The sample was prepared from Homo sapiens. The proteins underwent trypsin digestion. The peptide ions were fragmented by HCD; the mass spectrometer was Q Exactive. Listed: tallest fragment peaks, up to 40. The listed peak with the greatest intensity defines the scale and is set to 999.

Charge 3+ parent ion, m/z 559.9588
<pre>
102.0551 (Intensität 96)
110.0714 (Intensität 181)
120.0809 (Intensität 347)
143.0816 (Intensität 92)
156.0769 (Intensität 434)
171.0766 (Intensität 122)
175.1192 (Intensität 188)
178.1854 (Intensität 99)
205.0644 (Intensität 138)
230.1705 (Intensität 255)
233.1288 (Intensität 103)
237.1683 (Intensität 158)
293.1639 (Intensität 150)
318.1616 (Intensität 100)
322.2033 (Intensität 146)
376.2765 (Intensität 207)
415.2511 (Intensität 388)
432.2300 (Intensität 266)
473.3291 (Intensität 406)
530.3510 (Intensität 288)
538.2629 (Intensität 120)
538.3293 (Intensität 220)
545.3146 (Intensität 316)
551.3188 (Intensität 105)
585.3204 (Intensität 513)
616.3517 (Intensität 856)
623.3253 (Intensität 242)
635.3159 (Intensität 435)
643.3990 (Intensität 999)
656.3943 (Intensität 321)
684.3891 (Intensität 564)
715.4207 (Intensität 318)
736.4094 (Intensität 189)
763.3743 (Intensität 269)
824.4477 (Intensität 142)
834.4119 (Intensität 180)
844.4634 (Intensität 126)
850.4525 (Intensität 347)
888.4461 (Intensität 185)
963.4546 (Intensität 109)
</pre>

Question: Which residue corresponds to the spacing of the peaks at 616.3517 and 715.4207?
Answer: The difference is 99.0690, which corresponds to valine (V), residue mass 99.0684.

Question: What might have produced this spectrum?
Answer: (+229.16)-SDLAVEAGAPYAER - 0.99

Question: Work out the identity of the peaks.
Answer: 175.1192 y1 | 538.2629 y4 | 635.3159 y5 | 318.1616 y5++ | 763.3743 y7 | 834.4119 y8 | 963.4546 y9 | 432.2300 b2 | 545.3146 b3 | 616.3517 b4 | 715.4207 b5 | 844.4634 b6 | 102.0551 imm(E) | 230.1705 whole tag

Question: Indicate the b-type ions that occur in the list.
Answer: b2, b3, b4, b5 and b6.

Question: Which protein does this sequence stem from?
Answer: Immunoglobulin superfamily member 8 (IGSF8, Q969P0), residues 224 to 237.